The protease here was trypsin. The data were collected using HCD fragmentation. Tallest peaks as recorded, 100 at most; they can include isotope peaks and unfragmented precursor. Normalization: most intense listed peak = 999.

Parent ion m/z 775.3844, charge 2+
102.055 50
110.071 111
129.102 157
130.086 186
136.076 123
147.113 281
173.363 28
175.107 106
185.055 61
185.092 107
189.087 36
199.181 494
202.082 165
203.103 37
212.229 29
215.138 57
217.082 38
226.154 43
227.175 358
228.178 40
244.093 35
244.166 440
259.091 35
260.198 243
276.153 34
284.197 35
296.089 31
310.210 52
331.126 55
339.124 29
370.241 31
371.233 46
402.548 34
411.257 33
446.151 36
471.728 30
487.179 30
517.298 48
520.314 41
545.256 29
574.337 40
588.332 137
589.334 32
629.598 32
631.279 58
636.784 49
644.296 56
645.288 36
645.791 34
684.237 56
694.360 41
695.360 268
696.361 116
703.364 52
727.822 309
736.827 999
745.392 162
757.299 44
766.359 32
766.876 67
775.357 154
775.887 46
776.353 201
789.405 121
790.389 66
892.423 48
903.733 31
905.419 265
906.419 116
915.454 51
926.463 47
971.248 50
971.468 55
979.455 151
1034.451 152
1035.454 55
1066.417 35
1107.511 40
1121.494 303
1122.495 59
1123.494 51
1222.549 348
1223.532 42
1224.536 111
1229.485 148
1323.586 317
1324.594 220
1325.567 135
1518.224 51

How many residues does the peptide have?
The peptide has 14 residues.

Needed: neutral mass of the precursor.
The neutral mass is 1548.754 Da, from (m/z − 1.00728) × 2.

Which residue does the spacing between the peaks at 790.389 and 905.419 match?
A difference of 115.030 is observed; it matches aspartate (D), residue mass 115.027.

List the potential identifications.
ILTTSEDSN[+0.9840]AQEIK
Estimated probability: 0.99

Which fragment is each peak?
147.113 (y1), 260.198 (y2), 517.298 (y4), 588.332 (y5), 703.364 (y6), 790.389 (y7), 905.419 (y8), 1034.451 (y9), 1121.494 (y10), 1222.549 (y11), 1323.586 (y12), 227.175 (b2), 129.102 (y1-18), 130.086 (y1-17), 371.233 (y3-18), 310.210 (b3-18), 411.257 (b4-18), 199.181 (a2), 766.876 (prec-17^2), 102.055 (imm(E)), 228.178 (b2 isotope), 589.334 (y5 isotope), 906.419 (y8 isotope), 1035.454 (y9 isotope), 1122.495 (y10 isotope), 1123.494 (y10 2nd isotope), 1324.594 (y12 isotope)